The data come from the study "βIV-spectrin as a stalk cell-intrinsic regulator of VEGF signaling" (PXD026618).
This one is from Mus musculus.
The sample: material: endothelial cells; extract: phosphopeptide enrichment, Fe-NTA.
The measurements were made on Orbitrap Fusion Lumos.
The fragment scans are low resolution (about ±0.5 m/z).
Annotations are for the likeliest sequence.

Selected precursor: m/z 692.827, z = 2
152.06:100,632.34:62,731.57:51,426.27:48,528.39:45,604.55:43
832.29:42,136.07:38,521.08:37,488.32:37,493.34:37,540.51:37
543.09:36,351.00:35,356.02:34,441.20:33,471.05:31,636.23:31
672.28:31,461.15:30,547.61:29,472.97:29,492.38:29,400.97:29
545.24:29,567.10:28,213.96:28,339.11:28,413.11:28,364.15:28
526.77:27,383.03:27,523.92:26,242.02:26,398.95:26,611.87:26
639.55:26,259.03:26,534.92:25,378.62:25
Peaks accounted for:
488.32: y_4
632.34: y_6
731.57: y_7
832.29: y_8
213.96: b_2
364.15: b_3-NH3
Ranked matches:
  VNS[+79.9663]GDTVGSSLLR: 0.98
PTMs: phosphorylation on S3
Chemical formula: C53H94N17O24P
Calculated monoisotopic mass: 1383.6395 Da
Protein match: E3 ubiquitin-protein ligase MYCBP2 (Mycbp2, Q7TPH6)
Position in protein: 3575-3587
Order not fixed by the main ion series: V1-N2, S3-D5, G8-S9, S10-R13